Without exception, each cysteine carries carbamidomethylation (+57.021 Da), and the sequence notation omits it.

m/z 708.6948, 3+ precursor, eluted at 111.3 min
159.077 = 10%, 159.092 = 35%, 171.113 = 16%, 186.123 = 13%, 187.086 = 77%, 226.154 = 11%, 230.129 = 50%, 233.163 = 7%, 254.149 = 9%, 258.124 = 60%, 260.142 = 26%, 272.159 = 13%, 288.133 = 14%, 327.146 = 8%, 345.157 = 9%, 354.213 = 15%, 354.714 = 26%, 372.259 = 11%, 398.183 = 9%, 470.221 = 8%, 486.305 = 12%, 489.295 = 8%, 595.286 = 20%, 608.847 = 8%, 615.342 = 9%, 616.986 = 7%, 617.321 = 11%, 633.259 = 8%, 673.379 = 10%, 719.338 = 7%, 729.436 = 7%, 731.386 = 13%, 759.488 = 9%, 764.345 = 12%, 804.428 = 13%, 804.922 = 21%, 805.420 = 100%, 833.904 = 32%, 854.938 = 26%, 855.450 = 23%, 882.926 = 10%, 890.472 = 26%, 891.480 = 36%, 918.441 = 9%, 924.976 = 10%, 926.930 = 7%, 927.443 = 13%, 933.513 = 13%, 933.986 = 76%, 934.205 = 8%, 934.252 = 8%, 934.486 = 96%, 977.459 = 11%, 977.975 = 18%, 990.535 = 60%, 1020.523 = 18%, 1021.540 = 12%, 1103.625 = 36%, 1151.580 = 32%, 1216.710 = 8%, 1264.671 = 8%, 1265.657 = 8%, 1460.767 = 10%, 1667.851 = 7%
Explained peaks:
* 595.286 = y5+
* 805.420 = y7+
* 933.513 = y8+
* 990.535 = y9+
* 1103.625 = y10+
* 1216.710 = y11+
* 608.847 = y11++
* 673.379 = y12++
* 1460.767 = y13+
* 804.428 = y14++
* 854.938 = y15++
* 890.472 = y16++
* 933.986 = y17++
* 258.124 = b2+
* 345.157 = b3+
* 924.976 = y17-H2O++
* 327.146 = b3-H2O+
* 398.183 = b4-H2O+
* 230.129 = a2+
* 159.077 = int(SA)
* 186.123 = int(GK)
* 226.154 = int(KP)
* 159.092 = imm. W
* 804.922 = y14++ isotope
* 934.486 = y17++ isotope
Suggested sequence: AWSATFDELIGKPIGEFSR
Confidence: 0.99
Modifications: none; Calculated monoisotopic mass: 2123.0688 Da; Precursor error: -2.9 ppm; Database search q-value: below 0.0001; Measured neutral mass: 2123.063 Da; Order not shown by the fragments: A1-W2, P13-I14, G15-R19
Probably co-isolated: GITWGEDTLMEYLENPKK, charge 3, m/z 708.68; its peaks: b2+ 171.113, b3+ 272.159, y3+ 372.259, y4+ 486.305, y9+ 1151.580, y10+ 1264.671

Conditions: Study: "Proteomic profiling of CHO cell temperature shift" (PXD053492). Source organism: Cricetulus griseus. The study asks how lowering culture temperature changes the proteome of a monoclonal antibody-producing CHO-K1 cell line. Shake-flask cultures were grown at 37 °C, and after 48 h some flasks were shifted to 31 °C while the others stayed at 37 °C. Cells were sampled for label-free LC-MS/MS proteomics. Protease for the digest: trypsin. Which instrument and fragmentation? Orbitrap Eclipse and HCD.